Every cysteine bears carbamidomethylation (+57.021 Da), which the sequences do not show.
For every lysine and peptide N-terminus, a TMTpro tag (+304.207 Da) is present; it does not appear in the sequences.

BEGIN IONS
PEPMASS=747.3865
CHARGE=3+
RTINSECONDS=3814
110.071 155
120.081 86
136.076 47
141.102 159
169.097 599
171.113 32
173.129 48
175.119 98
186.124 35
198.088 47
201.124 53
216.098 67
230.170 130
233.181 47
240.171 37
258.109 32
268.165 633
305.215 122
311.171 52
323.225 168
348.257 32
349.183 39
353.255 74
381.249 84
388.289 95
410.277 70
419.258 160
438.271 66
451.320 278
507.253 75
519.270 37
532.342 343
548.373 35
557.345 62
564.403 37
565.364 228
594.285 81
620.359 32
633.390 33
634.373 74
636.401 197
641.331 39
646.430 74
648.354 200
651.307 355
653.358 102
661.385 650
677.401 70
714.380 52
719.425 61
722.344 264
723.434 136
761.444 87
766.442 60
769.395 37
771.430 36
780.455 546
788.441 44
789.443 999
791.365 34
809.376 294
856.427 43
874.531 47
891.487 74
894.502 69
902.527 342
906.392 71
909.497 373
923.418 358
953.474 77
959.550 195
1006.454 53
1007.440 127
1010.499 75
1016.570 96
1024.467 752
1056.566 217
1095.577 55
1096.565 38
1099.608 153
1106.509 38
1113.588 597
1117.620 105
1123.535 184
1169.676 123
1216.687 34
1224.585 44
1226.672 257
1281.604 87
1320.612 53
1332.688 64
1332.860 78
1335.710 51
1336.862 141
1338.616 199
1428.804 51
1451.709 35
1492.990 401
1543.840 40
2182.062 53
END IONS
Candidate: NLEQLGGTVTNSAGSGTSSR
Posterior probability: 99%
Other candidates: none in contention
Calculated mass: 2239.1365 Da
Precursor error: +0.5 ppm
Intensity explained: 47%
Bonds covered: 17 of 19
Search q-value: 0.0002
Taxon: Rattus norvegicus
Observed mass: 2239.138 Da
Interpreted peaks: y1 at 175.12 | y3 at 349.18 | y5 at 507.25 | y6 at 594.29 | y7 at 651.31 | y8 at 722.34 | y9 at 809.38 | y10 at 923.42 | y11 at 1024.47 | y12 at 1123.54 | y13 at 1224.59 | y14 at 1281.60 | y15 at 1338.62 | y16 at 1451.71 | b1 at 419.26 | b2 at 532.34 | b3 at 661.39 | b4 at 789.44 | b5 at 902.53 | b6 at 959.55 | b7 at 1016.57 | b8 at 1117.62 | b9 at 1216.69 | y9-H2O at 791.37 | y10-NH3 at 906.39 | y11-H2O at 1006.45 | y11-NH3 at 1007.44 | y12-NH3 at 1106.51 | y15-H2O at 1320.61 | b4-H2O at 771.43 | b8-H2O at 1099.61 | a3 at 633.39 | a4 at 761.44 | a5 at 874.53 | int(LG) at 171.11 | int(TV-CO) at 173.13 | int(TN-H2O) at 198.09 | int(TV) at 201.12 | int(TN) at 216.10 | int(EQ) at 258.11 | tag ion at 305.22

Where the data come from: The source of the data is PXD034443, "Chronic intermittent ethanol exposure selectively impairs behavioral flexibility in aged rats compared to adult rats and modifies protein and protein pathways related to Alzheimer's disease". The sample originates from Rattus norvegicus. Recorded for this sample: material: hippocampus; time: young adult (8 weeks old at start); tmt mix: ethanol gavage and water gavage rats; fraction: 1. The proteins were cleaved with trypsin. Mass spectrometer used: Q Exactive HF.